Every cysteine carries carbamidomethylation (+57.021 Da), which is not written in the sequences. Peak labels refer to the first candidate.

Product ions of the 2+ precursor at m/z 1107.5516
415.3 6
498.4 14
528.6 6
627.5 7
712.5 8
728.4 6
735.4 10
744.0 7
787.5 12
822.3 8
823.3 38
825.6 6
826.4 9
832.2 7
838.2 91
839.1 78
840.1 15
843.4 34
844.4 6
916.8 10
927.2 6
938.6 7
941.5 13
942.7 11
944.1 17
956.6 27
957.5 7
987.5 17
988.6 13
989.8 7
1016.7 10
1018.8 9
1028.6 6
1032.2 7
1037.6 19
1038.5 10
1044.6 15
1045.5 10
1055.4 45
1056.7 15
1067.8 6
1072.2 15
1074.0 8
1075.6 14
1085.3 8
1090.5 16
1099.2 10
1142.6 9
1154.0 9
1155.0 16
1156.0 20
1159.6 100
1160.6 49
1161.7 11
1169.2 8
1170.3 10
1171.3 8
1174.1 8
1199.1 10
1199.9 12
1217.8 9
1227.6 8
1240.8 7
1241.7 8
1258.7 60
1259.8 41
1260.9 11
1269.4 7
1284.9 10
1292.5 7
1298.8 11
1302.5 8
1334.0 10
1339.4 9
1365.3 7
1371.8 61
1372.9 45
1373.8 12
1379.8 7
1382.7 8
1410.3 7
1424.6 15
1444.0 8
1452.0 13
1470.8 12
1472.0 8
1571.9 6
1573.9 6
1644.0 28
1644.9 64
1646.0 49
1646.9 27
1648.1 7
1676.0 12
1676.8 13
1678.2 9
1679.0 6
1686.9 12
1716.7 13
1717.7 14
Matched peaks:
- y10, 1159.6
- y12, 1371.8
- y11, 1258.7
- y10 isotope, 1160.6
- y12 isotope, 1372.9
- y11 isotope, 1259.8
- b8, 843.4
- b9, 956.6
- b10-H2O, 1037.6
- y8, 987.5
- y9, 1044.6
- y4, 498.4
- b16 isotope, 1717.7
- y8 isotope, 988.6
- b16, 1716.7
- y6, 787.5
- y13, 1470.8
- y15, 1686.9
- b13, 1298.8
- b10-H2O isotope, 1038.5
- y9 isotope, 1045.5
- a11 or y10-NH3, 1142.6
- b12, 1227.6
- y5, 627.5
- b9-H2O, 938.6
- y11-H2O, 1240.8
- b9 isotope, 957.5
- y14, 1571.9
- b8-H2O, 825.6
- b8 isotope, 844.4
Putative IDs: {"IDAEVDTVIVN[+0.9840]GAECEPLLR": "fairly confident, 95%"}
Molecular formula: C94H156N24O35S
Theoretical neutral mass: 2213.0886 Da
Error: +0.0 ppm
Intensity explained: 39%
Bond coverage: 12 of 19
Neutral mass: 2213.089 Da
Stretches of unproven order: I1-V5, P17-R20

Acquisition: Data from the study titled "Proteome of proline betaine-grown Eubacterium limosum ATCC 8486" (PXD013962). The sample derives from Eubacterium limosum. The study asks which enzymes let the human gut acetogen Eubacterium limosum demethylate proline betaine to N-methyl proline. Cells grown on defined medium with proline betaine were profiled by proteomics, and the proteomes were compared with lactate-grown cells to find the proline betaine:tetrahydrofolate methyltransferase system. Recorded for this sample: strain: ATCC 8486; material: cells; medium: defined medium with 50 mM proline betaine; treatment: growth substrate proline betaine. Protein cleavage by trypsin. The instrument used was Orbitrap Fusion. Expect fragment mass errors of up to 0.5 m/z.